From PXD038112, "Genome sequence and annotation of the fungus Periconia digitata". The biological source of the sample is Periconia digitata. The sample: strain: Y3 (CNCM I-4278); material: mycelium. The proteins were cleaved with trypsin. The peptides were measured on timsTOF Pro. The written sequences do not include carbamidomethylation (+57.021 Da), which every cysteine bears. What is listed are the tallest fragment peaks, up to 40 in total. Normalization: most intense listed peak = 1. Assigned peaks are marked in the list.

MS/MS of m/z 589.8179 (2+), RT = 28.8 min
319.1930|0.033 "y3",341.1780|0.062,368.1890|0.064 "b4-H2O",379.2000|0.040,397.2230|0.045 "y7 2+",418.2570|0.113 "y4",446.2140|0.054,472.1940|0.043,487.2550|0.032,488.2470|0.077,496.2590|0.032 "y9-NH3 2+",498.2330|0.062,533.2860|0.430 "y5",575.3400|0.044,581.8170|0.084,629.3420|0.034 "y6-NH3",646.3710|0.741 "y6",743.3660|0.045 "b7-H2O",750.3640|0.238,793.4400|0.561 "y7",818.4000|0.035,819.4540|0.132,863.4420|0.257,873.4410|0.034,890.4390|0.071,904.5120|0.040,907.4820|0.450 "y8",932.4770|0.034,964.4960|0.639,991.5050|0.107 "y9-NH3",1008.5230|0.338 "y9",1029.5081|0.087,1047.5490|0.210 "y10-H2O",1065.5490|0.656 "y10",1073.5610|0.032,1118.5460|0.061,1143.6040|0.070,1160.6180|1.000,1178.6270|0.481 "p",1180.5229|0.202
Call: LGTNFIDVATK [confident]
Elemental formula: C53H87N13O17 | Theoretical neutral mass: 1177.6343 Da | Explained intensity: 56% | Source protein: Carbamoyl phosphate synthase arginine-specific large chain, mitochondrial (PDIGIT_LOCUS4628, A0A9W4U9L6) | Protein positions: 939-949 | Measured neutral mass: 1177.621 Da | Stretches of unproven order: A9-K11